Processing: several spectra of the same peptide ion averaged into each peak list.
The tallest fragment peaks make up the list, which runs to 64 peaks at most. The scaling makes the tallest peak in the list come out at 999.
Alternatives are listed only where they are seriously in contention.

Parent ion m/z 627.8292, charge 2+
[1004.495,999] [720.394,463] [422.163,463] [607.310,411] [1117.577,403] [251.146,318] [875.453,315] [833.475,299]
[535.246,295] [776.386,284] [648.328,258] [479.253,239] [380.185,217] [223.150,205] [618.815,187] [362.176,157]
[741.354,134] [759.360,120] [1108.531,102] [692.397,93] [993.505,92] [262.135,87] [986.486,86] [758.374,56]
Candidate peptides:
1) HLEVQLLC[Carbamidomethyl]DK (high)
Elemental formula: C54H91N15O17S
Bonds covered: 9 of 9
Order not fixed by the main ion series: none
Fragment ions:
223.15,a2
251.15,b2
262.14,y2
362.18,b3-H2O
380.19,b3
422.16,y3
479.25,b4
535.25,y4
607.31,b5
618.82,p-H2O 2+
648.33,y5
692.40,a6
720.39,b6
758.37,y6-H2O
759.36,y6-NH3
776.39,y6
833.48,b7
875.45,y7
986.49,y8-H2O
993.51,b8
1004.50,y8
1108.53,b9
1117.58,y9

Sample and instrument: Organism(s): Zea mays. The method of fragmentation was CID.